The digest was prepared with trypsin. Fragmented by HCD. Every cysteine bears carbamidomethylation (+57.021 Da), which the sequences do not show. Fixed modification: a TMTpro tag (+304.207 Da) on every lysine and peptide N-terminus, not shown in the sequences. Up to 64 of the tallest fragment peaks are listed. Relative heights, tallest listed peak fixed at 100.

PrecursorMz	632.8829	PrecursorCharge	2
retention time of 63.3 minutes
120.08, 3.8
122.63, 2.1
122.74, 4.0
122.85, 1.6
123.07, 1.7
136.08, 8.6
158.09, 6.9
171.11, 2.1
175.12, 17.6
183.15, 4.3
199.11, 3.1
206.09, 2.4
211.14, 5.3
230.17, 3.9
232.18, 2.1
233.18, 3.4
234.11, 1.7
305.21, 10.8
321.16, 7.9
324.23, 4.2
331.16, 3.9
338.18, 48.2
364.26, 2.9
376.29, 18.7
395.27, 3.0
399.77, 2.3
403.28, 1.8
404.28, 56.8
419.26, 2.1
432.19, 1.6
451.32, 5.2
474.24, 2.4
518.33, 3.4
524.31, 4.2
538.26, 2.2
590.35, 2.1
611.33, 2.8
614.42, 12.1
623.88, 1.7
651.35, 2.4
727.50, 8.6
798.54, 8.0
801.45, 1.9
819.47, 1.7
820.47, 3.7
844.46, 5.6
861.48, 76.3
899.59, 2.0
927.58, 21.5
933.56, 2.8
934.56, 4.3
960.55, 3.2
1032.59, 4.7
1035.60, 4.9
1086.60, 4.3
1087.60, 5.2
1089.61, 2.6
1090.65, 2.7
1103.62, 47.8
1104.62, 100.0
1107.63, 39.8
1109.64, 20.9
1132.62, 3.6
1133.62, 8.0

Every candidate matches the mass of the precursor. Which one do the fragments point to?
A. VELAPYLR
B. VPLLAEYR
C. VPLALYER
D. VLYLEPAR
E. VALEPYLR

B = VPLLAEYR. Matched b and y ion counts: 4 for A, 11 for B, 7 for C, 4 for D and 4 for E.

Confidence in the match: firm, 99%
Assigned peaks:
136.08: immonium Y
158.09: y1-NH3
175.12: y1
183.15: internal PL-CO
211.14: internal PL
305.21: whole tag
321.16: y2-NH3
324.23: internal PLL
338.18: y2
376.29: a1
395.27: internal PLLA
404.28: b1
524.31: internal PLLAE
538.26: y4
614.42: b3
623.88: prec-H2O²⁺
651.35: y5
727.50: b4
798.54: b5
844.46: y7-NH3
861.48: y7
899.59: a6
927.58: b6
1090.65: b7